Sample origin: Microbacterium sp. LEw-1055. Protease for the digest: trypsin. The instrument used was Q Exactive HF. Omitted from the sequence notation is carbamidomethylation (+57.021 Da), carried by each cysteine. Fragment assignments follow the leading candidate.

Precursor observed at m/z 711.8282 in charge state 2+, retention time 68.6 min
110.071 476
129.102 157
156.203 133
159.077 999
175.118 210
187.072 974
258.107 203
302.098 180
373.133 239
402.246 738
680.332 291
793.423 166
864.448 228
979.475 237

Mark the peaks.
175.118: y1
402.246: y4
680.332: y6
793.423: y7
864.448: y8
979.475: y9
187.072: b2
258.107: b3
373.133: b4
159.077: a2
302.098: DAD internal

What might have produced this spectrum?
DAADADALYDAGVR - 0.99

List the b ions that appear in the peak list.
b2, b3 and b4.

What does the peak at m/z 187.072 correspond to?
Ion b2 is the peak at m/z 187.072: the first 2 residues (DA), charge 1+.

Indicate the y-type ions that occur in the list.
y1, y4, y6, y7, y8 and y9.